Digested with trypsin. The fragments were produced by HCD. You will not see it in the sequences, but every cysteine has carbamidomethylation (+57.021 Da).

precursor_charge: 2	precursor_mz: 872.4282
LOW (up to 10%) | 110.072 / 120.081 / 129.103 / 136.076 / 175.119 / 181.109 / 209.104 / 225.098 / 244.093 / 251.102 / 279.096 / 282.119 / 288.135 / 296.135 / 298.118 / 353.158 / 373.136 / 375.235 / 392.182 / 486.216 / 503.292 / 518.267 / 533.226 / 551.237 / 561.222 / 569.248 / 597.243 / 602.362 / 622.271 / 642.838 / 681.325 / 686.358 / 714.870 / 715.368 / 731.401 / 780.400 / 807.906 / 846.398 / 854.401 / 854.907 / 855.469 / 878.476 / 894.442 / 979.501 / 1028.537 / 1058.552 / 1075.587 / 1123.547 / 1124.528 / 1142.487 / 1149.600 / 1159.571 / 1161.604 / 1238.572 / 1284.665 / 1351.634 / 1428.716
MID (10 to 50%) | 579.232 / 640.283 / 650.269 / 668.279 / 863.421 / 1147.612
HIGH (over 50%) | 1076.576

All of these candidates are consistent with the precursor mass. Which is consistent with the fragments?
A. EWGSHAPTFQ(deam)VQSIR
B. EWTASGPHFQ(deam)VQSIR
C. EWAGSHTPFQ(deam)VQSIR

Answer A: EWGSHAPTFQ(deam)VQSIR. How many b and y ions does each candidate match? 17 for A, 10 for B and 12 for C.

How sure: confident
Interpreted peaks: y1 (175.12); y3 (375.24); y4 (503.29); y5 (602.36); y6 (731.40); y7 (878.48); y9 (1076.58); y10 (1147.61); y11 (1284.67); y11(2+) (642.84); y12(2+) (686.36); y13 (1428.72); y13(2+) (714.87); y14(2+) (807.91); b5 (597.24); b6 (668.28); b10 (1142.49); y9-18 (1058.55); b2-18 (298.12); b5-18 (579.23); b6-18 (650.27); a2 (288.14); a5 (569.25); a6 (640.28); p-18(2+) (863.42); internal HA-28 (181.11); internal HA (209.10); internal SH (225.10); internal GSH (282.12); internal SHA (296.14); internal GSHA (353.16); imm(H) (110.07); imm(F) (120.08); y13(2+) M+1 (715.37)